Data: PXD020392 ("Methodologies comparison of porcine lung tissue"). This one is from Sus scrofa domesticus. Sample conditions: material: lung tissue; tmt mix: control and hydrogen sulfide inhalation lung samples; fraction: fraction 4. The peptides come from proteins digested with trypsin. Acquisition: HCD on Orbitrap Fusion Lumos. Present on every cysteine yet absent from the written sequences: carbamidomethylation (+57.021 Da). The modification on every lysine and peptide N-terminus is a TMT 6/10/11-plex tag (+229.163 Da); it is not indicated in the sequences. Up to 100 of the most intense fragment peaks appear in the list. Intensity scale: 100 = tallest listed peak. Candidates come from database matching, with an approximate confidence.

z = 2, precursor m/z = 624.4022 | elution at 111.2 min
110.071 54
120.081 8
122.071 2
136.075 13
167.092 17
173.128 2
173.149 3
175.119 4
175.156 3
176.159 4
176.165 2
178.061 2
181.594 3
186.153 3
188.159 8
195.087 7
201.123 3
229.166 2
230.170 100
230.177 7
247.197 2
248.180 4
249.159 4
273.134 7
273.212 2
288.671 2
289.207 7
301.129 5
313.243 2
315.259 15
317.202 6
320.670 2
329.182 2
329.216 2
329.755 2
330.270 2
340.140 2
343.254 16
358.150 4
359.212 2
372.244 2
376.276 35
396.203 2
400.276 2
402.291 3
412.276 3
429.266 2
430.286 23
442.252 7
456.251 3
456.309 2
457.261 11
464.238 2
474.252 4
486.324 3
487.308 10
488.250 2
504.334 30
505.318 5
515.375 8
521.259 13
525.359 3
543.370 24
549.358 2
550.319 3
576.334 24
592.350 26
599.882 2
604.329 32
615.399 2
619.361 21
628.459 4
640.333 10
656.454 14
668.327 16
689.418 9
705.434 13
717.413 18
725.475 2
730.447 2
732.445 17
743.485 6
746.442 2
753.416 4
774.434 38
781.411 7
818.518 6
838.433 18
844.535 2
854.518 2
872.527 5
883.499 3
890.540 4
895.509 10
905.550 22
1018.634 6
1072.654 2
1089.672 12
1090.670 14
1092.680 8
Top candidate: ISLISEK
Match confidence: 60%
Also possible: ISLLSEK (35%)
The sequence fits with Ile and with Leu.
Identified fragments for the leading candidate: 230.170 -> whole tag; 376.276 -> y1; 592.350 -> y3; 543.370 -> b3; 430.286 -> b2; 905.550 -> y6; 343.254 -> b1; 315.259 -> a1; 656.454 -> b4; 705.434 -> y4; 487.308 -> y2-H2O; 515.375 -> a3; 818.518 -> y5; 743.485 -> b5; 505.318 -> y2; 872.527 -> b6; 628.459 -> a4; 402.291 -> a2; 525.359 -> b3-H2O; 412.276 -> b2-H2O; 854.518 -> b6-H2O; 615.399 -> precursor-H2O^2; 844.535 -> a6; 725.475 -> b5-H2O
Probably co-isolated: SM(ox)GFIGHYLDQK (3+, m/z 624.00): 464.238 -> b2; 504.334 -> y2; 521.259 -> b3; 619.361 -> y3; 668.327 -> b4; 732.445 -> y4; 781.411 -> b5; 838.433 -> b6; 895.509 -> y5